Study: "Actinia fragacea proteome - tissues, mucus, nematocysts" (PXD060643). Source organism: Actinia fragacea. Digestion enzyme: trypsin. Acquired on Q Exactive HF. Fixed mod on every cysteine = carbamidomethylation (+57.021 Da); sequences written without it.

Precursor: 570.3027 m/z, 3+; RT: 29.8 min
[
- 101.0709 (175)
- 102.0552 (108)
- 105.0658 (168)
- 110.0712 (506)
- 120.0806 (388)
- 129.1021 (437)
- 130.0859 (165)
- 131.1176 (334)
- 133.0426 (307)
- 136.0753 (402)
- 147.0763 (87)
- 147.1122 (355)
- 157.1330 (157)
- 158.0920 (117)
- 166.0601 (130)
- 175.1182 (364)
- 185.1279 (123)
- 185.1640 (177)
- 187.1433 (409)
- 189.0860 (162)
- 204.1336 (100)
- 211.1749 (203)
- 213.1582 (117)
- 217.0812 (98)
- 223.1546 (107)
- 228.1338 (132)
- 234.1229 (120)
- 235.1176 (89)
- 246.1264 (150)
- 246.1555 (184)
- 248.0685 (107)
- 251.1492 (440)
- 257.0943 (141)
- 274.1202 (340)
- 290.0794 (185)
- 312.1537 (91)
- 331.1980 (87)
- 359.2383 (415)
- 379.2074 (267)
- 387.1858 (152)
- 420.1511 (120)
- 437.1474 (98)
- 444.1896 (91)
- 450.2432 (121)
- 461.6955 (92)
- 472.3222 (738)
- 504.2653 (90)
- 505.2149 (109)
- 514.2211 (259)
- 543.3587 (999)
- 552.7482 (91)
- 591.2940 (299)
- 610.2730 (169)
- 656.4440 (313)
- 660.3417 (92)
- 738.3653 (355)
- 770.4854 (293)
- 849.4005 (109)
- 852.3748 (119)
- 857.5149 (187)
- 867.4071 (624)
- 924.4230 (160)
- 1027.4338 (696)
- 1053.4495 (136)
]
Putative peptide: LHQACQNSNLAILAR
Reliability: 99%
Explained intensity: 40%
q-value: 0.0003
What each peak is:
175.1182	y1
246.1555	y2
359.2383	y3
472.3222	y4
543.3587	y5
656.4440	y6
770.4854	y7
857.5149	y8
251.1492	b2
379.2074	b3
450.2432	b4
610.2730	b5
852.3748	b7
1053.4495	b9
158.0920	y1-NH3
461.6955	b8-NH3++
223.1546	a2
101.0709	immonium Q
110.0712	immonium H
133.0426	immonium C(cam)